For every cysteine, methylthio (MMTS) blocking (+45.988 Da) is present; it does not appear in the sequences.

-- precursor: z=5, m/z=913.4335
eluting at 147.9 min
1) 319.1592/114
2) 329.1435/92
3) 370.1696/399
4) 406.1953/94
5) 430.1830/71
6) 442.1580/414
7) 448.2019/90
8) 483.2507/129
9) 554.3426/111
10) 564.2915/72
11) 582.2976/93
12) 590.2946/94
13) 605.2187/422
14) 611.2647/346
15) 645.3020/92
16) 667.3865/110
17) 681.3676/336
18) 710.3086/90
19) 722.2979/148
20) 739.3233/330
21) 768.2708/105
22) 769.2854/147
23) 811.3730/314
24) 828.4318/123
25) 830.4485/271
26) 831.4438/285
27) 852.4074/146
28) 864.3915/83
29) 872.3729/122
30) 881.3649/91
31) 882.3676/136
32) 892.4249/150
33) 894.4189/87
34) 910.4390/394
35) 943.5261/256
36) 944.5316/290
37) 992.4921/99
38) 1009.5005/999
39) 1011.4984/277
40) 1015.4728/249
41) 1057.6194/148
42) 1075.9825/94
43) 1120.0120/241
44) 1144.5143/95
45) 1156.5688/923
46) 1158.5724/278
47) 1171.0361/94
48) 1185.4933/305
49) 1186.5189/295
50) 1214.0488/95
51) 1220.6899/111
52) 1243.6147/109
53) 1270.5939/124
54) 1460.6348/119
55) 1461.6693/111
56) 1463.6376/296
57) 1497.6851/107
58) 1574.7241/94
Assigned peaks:
y3: 319.1592
b3: 329.1435
y6^2: 370.1696
b7^2: 406.1953
y4: 448.2019
internal PGSQL: 483.2507
internal PFHTV: 582.2976
y5: 611.2647
internal PFHTVV: 681.3676
y6-NH3: 722.2979
y6: 739.3233
b7: 811.3730
y7: 852.4074
b8-H2O: 892.4249
b8: 910.4390
b9-NH3: 992.4921
b9: 1009.5005
y8: 1015.4728
y9: 1144.5143
b10: 1156.5688
y12: 1460.6348
y26-H2O^2: 1574.7241
Match: DNVPFHTVVFPGSQLGTEENWTM[+15.9949]LHHLNTTEYLQYEN[+0.9840]GK
Probability: 60%
Other possibilities: DNVPFHTVVFPGSQLGTEENW[+15.9949]TMLHHLNTTEYLQYEN[+0.9840]GK (25%)
The fragments leave the site open.
Measured neutral mass: 4562.131 Da

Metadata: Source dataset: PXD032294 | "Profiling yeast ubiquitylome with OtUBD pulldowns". The origin of the sample is Saccharomyces cerevisiae. Sample details: material: whole cell lysate, affinity pulldown eluate; medium: YPD; time: mid-exponential phase. Proteins were subjected to digestion with trypsin. Data were collected on Q Exactive.